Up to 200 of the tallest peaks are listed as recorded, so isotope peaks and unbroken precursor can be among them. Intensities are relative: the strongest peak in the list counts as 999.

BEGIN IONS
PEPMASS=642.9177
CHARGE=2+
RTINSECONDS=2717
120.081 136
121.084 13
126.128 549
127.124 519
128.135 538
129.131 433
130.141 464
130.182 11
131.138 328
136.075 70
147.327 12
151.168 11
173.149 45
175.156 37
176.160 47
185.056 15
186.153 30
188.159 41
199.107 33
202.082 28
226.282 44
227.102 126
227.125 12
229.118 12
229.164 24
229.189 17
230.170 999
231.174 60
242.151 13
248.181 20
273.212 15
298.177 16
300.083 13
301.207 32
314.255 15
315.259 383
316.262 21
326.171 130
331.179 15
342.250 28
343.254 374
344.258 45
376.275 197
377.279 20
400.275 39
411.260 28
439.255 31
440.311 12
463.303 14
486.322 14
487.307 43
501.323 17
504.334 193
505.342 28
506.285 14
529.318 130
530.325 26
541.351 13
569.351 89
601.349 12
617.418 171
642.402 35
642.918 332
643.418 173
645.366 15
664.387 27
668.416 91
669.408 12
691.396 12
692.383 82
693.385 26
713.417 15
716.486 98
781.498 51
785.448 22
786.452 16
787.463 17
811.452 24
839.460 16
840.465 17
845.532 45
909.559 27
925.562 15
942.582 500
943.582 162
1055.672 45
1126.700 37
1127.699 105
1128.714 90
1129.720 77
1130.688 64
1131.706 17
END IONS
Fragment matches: 376.275: y1; 504.334: y2; 617.418: y3; 716.486: y4; 845.532: y5; 942.582: y6; 343.254: b1; 440.311: b2; 569.351: b3; 668.416: b4; 781.498: b5; 909.559: b6; 486.322: y2-H2O; 487.307: y2-NH3; 925.562: y6-NH3; 315.259: a1; 541.351: a3; 642.918: precursor^2; 199.107: internal PE-CO; 227.102: internal PE; 229.118: internal EV; 242.151: internal IQ; 326.171: internal PEV; 439.255: internal PEVI; 230.170: cleaved tag; 126.128: tag reporter; 127.124: tag reporter; 128.135: tag reporter; 129.131: tag reporter; 130.141: tag reporter; 131.138: tag reporter; 231.174: cleaved tag iso1; 316.262: a1 iso1; 344.258: b1 iso1; 377.279: y1 iso1; 505.342: y2 iso1; 643.418: precursor^2 iso1; 943.582: y6 iso1
Top hit: [TMT6plex]-LPEVIQK[TMT6plex]
Probability: 0.99
Formula: C54[13C]8H107N11[15N]2O15
Precursor mass error: -0.8 ppm
Source protein: REST corepressor 1 (RCOR1, Q9UKL0)
Protein positions: 375-381

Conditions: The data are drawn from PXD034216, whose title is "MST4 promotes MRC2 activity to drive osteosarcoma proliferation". Species: Homo sapiens. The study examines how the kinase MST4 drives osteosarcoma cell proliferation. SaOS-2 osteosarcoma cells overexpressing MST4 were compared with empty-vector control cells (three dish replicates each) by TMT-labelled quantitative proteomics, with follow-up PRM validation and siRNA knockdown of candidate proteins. Sample details: strain: SaOS-2; material: osteosarcoma cells; tmt mix: MST4 overexpression and empty vector control, three replicates each. The peptides come from proteins digested with trypsin. Instrument: Orbitrap Fusion; fragmentation: HCD.